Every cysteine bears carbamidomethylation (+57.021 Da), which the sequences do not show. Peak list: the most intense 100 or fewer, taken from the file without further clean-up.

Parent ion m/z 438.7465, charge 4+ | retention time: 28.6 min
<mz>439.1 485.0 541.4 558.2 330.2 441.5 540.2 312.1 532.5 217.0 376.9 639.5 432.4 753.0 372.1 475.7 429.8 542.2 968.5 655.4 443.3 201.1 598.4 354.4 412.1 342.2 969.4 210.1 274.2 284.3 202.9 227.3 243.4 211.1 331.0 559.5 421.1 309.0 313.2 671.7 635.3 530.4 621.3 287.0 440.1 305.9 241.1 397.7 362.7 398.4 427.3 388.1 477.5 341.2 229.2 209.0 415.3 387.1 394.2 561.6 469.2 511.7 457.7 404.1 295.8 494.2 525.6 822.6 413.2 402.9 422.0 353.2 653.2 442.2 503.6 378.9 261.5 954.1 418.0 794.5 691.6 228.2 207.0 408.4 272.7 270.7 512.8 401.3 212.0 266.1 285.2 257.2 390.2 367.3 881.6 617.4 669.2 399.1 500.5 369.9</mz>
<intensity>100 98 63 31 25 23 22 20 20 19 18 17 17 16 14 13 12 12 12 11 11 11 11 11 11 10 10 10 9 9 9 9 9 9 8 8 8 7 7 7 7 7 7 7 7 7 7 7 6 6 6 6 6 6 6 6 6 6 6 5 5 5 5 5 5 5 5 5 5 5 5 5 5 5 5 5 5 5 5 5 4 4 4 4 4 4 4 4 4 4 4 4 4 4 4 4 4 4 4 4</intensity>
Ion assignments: [(284.3, "y2+ +HK"), (341.2, "y3+ +G"), (412.1, "y4+ +A"), (639.5, "y6+ +VK"), (376.9, "y7++ +L"), (441.5, "y8++ +E"), (968.5, "y9+ +S"), (485.0, "y9++"), (541.4, "y10++ +L"), (655.4, "y12++ +DL"), (372.1, "b5+"), (443.3, "b6+ +A"), (558.2, "b7+ +D"), (210.1, "b3-H2O+"), (540.2, "y5+ or b7-H2O+")]
Proposed sequence: LGGGSADLLSELVKAGHK (prob. 99%)
Formula: C76H130N22O25
Calculated mass: 1750.9577 Da
Matched intensity: 34%
Bond coverage: 11 of 17
Protein match: Trifunctional enzyme subunit alpha, mitochondrial (ech-1.2, Q9GYT0)
Neutral mass: 1750.957 Da
Order not shown by the fragments: L1-S5, V13-K14, H17-K18

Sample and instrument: The sample is from Caenorhabditis elegans. Sample details: strain: N2; genotype: wild type; material: whole worms; time: young adult; extract: amyloid enrichment (water-recovered, NaCl-precipitated insoluble fraction). Protein digestion was performed with trypsin. Peptides were fragmented with HCD and the spectra were recorded on Orbitrap Fusion Lumos. The fragment scans are low resolution (about ±0.5 m/z).